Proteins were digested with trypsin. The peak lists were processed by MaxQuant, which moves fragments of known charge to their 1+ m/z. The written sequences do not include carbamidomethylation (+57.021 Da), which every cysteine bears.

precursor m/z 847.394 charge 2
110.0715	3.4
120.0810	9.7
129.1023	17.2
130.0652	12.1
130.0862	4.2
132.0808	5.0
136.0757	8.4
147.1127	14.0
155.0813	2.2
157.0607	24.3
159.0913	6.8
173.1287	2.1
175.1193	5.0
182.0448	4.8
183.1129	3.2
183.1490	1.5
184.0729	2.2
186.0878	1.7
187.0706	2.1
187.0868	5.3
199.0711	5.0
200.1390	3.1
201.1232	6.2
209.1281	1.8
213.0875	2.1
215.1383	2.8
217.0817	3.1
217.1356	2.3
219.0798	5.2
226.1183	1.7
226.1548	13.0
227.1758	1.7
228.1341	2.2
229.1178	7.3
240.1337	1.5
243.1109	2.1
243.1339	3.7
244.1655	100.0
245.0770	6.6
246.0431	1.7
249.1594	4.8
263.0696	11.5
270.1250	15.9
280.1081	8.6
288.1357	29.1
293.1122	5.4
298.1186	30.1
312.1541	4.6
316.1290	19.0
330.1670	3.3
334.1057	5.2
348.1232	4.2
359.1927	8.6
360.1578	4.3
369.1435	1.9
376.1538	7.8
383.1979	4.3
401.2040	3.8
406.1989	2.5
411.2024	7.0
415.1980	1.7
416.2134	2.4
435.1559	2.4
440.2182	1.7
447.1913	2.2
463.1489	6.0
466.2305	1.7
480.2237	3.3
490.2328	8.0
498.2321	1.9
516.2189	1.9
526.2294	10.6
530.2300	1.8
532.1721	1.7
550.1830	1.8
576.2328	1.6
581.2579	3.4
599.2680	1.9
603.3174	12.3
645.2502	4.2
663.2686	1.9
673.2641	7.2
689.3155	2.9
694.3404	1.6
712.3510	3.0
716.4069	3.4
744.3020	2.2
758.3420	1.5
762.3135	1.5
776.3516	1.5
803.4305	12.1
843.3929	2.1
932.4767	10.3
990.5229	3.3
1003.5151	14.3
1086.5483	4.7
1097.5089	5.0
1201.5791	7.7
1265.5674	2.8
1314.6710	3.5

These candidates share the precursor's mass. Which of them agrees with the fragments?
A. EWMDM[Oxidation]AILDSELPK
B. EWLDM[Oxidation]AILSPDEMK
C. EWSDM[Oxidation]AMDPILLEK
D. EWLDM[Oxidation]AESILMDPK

Option: D; peptide: EWLDM[Oxidation]AESILMDPK.

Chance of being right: 0.99
Peak identities:
  129.1023 y1-H2O
  130.0862 y1-NH3
  147.1127 y1
  159.0913 imm. W
  173.1287 internal-SI-CO
  183.1129 internal-SI-H2O
  199.0711 internal-ES-H2O
  201.1232 internal-SI
  213.0875 internal-DP
  217.0817 internal-ES
  219.0798 internal-M[Oxidation]A
  226.1548 y2-H2O
  227.1758 internal-IL
  229.1178 internal-LD
  244.1655 y2
  263.0696 internal-DM[Oxidation]
  288.1357 a2
  298.1186 b2-H2O
  312.1541 internal-ESI-H2O
  316.1290 b2
  330.1670 internal-ESI
  334.1057 internal-DM[Oxidation]A
  348.1232 internal-M[Oxidation]AE
  359.1927 y3
  360.1578 internal-LMD
  376.1538 internal-LDM[Oxidation]
  401.2040 internal-AESI
  411.2024 b3-H2O
  415.1980 internal-WLD
  435.1559 internal-M[Oxidation]AES
  447.1913 internal-LDM[Oxidation]A
  463.1489 internal-DM[Oxidation]AE
  490.2328 y4
  526.2294 b4-H2O
  603.3174 y5
  673.2641 b5-H2O
  716.4069 y6
  744.3020 b6-H2O
  762.3135 b6
  803.4305 y7
  932.4767 y8
  1003.5151 y9
  1086.5483 y10-CH4SO
  1201.5791 y11-CH4SO
  1265.5674 y11